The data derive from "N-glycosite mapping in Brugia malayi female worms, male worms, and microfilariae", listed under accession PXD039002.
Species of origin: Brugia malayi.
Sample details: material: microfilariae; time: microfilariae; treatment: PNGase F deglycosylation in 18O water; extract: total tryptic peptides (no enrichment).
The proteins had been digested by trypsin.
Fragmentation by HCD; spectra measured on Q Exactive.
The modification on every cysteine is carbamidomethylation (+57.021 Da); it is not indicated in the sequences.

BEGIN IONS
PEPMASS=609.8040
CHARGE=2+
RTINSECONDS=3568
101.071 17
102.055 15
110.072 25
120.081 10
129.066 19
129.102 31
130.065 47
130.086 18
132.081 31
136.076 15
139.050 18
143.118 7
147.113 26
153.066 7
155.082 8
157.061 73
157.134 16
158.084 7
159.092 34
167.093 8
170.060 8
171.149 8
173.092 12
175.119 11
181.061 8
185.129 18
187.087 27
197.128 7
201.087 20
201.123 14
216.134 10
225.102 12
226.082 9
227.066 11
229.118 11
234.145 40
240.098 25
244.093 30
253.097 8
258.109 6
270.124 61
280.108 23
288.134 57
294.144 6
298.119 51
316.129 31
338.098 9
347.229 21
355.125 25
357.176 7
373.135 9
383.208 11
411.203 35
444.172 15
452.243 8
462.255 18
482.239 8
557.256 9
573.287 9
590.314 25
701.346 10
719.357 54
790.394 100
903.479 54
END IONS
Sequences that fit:
  EWLAEQDLSK, almost certain, 99%
Elemental formula: C54H83N13O19
Mass error: +0.5 ppm
Explained intensity: 64%
Bonds covered: 8 of 9
Protein match: protein-synthesizing GTPase (Bma-eif-2gamma, A0A1P6BLB3)
Position in protein: 21-30
Species: Brugia malayi
Neutral mass: 1217.593 Da
Residues the ladder does not order: E1-W2
Peak assignments:
| m/z | ion |
|---|---|
| 101.071 | Imm-Q |
| 102.055 | a1 |
| 129.102 | y1-H2O |
| 130.086 | y1-NH3 |
| 147.113 | y1 |
| 157.134 | int LA-CO |
| 159.092 | Imm-W |
| 173.092 | int AE-CO |
| 185.129 | int LA |
| 201.087 | int AE |
| 201.123 | int LS |
| 216.134 | y2-H2O |
| 229.118 | int DL |
| 234.145 | y2 |
| 240.098 | int EQ-H2O |
| 244.093 | int QD |
| 258.109 | int EQ |
| 288.134 | a2 |
| 298.119 | b2-H2O |
| 316.129 | b2 |
| 347.229 | y3 |
| 355.125 | int EQD-H2O |
| 357.176 | int QDL |
| 373.135 | int EQD |
| 411.203 | b3-H2O |
| 444.172 | int AEQD |
| 452.243 | y8++ |
| 462.255 | y4 |
| 482.239 | b4-H2O |
| 573.287 | y5-NH3 |
| 590.314 | y5 |
| 701.346 | y6-H2O |
| 719.357 | y6 |
| 790.394 | y7 |
| 903.479 | y8 |